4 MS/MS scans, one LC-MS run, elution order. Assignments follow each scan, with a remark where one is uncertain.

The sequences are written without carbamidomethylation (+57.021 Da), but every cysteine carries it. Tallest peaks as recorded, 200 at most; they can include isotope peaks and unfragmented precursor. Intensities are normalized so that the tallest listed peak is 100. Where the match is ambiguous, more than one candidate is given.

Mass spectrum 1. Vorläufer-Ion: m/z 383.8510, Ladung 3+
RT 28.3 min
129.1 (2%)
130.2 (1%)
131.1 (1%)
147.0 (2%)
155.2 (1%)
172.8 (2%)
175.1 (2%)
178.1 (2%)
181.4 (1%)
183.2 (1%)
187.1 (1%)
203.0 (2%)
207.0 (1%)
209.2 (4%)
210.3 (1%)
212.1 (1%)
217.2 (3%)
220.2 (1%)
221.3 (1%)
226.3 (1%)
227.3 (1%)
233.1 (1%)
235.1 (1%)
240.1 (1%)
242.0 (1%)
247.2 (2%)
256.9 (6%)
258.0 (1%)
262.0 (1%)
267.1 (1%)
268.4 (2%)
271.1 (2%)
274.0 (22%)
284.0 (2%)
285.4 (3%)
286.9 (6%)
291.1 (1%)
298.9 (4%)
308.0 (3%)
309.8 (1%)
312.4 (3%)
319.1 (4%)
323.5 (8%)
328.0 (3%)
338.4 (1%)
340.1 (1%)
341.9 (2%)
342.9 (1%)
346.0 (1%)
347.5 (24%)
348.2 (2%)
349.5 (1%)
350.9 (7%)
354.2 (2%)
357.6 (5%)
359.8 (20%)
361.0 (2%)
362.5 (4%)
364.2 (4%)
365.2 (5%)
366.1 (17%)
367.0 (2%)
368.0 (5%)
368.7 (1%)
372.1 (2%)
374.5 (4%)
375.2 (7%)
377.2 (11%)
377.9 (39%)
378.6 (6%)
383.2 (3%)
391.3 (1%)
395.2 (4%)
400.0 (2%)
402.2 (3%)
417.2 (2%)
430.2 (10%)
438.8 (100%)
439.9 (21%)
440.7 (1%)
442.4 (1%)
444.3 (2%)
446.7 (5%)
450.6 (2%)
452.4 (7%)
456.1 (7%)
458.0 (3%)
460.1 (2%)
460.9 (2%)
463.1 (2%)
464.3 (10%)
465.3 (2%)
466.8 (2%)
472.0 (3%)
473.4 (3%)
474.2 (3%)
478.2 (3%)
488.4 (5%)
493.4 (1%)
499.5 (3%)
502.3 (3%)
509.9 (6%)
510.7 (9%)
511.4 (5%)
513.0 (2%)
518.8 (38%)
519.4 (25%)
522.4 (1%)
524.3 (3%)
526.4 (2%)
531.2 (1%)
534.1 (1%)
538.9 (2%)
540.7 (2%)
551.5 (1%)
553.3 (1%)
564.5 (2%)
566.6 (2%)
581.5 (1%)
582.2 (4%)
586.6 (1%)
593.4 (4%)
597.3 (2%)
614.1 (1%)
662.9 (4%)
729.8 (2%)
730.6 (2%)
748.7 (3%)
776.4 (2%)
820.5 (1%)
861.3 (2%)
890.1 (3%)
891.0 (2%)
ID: unknown

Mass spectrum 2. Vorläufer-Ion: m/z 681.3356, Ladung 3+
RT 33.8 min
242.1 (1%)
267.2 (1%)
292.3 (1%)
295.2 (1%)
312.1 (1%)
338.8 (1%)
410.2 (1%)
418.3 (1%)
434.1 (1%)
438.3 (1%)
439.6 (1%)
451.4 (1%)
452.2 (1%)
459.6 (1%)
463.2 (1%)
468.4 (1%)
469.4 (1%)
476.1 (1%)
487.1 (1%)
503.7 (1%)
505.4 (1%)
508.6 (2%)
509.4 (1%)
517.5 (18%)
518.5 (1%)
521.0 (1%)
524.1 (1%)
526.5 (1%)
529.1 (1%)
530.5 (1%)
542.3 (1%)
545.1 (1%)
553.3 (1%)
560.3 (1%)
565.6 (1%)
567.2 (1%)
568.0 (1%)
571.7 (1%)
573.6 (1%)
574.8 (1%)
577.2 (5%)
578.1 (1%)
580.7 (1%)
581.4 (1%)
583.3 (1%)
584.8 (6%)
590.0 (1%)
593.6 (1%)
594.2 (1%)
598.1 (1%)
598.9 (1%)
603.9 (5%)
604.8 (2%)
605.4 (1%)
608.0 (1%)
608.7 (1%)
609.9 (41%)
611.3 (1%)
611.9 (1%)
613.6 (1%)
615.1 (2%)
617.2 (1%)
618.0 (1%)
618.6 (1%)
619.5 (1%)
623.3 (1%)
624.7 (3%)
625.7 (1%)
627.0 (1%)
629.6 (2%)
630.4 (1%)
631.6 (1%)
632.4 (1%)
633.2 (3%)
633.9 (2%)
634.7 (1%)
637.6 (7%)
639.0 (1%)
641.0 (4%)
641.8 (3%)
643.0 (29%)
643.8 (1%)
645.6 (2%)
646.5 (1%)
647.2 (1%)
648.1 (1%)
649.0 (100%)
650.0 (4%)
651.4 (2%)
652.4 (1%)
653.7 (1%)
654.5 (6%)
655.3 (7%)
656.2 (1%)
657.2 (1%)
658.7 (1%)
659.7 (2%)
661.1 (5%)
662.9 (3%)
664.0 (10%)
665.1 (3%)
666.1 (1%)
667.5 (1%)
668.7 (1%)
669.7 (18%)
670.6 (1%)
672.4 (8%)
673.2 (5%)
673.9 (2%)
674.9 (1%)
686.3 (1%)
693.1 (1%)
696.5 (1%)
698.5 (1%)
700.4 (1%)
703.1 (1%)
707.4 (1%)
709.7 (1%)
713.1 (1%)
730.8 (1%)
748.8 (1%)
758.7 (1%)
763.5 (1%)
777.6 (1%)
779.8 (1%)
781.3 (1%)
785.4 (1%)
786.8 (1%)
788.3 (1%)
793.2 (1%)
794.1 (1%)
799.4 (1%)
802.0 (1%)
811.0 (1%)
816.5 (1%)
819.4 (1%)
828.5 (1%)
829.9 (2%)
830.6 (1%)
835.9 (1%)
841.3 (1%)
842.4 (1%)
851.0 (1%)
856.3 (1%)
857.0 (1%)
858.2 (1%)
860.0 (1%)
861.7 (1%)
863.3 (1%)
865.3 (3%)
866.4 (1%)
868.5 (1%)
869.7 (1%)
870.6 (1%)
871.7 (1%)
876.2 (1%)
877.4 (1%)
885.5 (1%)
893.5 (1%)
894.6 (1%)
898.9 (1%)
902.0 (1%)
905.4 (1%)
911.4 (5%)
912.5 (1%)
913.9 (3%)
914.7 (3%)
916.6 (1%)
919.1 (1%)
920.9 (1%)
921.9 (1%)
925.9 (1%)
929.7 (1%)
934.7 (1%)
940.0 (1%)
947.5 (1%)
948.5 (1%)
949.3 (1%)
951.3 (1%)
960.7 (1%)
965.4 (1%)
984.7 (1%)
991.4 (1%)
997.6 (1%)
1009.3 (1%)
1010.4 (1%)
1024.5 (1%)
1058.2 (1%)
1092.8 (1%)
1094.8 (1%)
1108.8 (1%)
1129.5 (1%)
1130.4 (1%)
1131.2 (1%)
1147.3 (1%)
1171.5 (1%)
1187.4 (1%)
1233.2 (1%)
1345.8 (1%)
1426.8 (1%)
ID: unassigned

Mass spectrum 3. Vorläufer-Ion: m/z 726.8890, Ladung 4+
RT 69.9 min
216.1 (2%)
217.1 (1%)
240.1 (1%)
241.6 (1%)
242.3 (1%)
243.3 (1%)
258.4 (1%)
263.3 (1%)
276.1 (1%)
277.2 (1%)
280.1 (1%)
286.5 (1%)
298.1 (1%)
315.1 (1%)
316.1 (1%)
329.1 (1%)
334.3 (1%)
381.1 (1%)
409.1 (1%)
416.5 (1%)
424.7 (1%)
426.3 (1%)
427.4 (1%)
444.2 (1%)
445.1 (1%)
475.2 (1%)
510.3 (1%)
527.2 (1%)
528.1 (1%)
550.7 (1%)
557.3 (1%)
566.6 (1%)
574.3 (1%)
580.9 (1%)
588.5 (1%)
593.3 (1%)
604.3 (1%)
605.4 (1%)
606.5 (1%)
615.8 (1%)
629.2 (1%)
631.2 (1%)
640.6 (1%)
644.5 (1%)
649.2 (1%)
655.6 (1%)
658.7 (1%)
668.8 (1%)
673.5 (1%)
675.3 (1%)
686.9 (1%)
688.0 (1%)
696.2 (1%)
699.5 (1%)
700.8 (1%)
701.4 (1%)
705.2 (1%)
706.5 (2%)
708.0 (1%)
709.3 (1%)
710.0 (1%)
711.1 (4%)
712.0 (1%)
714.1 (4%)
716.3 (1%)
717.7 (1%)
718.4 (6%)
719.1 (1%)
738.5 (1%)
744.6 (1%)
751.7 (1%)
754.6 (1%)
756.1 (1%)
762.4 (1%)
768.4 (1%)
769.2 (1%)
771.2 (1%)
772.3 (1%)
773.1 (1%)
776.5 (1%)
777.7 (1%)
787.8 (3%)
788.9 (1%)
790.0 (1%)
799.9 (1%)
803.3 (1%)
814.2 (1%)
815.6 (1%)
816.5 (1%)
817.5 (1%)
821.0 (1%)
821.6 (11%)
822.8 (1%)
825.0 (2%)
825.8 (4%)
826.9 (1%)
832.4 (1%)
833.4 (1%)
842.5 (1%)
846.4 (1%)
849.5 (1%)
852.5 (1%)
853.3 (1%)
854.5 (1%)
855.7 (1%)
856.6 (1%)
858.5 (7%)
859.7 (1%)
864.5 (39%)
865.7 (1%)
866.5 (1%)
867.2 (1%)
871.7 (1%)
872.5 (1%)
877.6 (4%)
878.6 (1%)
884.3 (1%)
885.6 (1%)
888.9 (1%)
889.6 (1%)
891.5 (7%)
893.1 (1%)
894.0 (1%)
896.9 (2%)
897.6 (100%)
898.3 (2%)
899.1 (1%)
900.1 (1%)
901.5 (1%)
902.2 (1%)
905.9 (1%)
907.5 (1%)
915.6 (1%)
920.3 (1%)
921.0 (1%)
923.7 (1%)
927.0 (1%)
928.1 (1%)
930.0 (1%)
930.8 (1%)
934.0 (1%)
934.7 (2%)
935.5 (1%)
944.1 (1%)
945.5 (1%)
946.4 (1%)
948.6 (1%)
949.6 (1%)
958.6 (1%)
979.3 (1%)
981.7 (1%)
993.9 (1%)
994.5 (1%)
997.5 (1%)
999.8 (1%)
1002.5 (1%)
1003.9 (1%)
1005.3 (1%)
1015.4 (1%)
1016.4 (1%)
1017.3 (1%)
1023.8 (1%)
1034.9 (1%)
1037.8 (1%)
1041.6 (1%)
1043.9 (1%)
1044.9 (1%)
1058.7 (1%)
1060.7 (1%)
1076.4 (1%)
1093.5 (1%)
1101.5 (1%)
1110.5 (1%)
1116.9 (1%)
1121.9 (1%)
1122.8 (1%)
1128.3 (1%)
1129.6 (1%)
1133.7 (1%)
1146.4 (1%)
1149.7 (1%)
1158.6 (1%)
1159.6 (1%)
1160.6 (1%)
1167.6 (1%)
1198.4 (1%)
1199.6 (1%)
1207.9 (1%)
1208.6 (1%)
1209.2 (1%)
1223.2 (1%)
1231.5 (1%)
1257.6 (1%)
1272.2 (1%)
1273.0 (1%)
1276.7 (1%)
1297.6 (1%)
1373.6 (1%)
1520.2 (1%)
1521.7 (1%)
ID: SQVETEDLILKPGVVHVIDIDRGDEK (90%)
Assigned peaks: y(15) 2+ 825.0, y(21) 3+ 787.8, y(22) 3+ +T 821.6, y(24) 3+ +VE 897.6, y(23) 3+ or b(16)-H2O 2+ 864.5

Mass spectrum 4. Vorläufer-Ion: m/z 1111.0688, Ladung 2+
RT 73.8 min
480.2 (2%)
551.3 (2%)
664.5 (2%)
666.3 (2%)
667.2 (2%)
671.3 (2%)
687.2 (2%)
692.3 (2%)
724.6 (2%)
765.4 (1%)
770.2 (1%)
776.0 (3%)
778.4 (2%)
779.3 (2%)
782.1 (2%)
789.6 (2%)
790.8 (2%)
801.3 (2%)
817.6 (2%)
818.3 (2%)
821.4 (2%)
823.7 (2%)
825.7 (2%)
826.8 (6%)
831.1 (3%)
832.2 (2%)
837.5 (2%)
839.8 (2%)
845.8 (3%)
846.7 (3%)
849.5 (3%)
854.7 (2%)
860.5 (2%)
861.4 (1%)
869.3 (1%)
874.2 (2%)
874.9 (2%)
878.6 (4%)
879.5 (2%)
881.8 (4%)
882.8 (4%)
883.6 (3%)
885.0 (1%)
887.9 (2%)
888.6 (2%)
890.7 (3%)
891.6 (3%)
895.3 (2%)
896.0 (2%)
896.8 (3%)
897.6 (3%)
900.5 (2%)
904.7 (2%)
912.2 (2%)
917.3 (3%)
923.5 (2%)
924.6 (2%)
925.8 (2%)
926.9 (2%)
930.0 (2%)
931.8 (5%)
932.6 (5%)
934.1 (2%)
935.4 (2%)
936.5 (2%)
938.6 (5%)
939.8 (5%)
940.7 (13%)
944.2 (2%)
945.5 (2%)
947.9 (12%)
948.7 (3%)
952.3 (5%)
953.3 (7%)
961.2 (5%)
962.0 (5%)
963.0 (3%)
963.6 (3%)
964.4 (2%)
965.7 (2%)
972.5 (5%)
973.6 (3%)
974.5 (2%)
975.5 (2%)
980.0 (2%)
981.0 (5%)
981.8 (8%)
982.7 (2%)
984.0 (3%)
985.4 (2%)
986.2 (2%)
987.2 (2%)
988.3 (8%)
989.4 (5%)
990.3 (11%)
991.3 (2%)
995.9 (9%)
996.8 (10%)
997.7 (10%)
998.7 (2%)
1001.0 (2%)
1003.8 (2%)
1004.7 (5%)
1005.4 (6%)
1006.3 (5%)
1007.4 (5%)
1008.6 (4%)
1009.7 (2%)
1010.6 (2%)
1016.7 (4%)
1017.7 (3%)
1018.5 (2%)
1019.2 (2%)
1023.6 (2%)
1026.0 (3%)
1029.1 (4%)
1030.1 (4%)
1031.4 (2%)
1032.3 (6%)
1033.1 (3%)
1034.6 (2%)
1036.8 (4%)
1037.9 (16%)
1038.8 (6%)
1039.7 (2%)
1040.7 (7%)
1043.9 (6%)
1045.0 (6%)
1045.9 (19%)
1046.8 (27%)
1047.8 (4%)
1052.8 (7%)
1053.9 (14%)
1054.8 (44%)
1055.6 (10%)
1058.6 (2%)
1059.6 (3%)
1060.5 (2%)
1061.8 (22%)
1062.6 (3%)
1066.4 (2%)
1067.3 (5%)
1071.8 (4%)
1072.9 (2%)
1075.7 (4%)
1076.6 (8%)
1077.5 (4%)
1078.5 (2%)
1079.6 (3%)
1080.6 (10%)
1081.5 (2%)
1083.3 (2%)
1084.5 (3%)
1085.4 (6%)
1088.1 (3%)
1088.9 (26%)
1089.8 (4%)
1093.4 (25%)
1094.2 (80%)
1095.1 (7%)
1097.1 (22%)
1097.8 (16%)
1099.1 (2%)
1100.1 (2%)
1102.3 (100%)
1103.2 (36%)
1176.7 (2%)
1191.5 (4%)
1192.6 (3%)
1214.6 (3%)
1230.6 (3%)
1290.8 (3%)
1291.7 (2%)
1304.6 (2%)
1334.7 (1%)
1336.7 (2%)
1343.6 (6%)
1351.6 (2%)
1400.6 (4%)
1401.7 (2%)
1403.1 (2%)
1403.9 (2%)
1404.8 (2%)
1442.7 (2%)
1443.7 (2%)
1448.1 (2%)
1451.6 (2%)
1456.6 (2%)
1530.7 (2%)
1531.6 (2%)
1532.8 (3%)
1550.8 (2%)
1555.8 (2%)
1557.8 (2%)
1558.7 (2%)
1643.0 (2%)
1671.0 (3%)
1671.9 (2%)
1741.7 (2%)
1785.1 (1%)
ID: no confident match

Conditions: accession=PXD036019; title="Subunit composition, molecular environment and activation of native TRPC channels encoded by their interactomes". The study's record names Mus musculus and Rattus norvegicus. Sample details: material: brain plasma membrane-enriched fraction; extract: solubilised in ComplexioLyte CL-91. The peptides come from proteins digested with trypsin. MS2 resolution: low (0.5 m/z tolerance).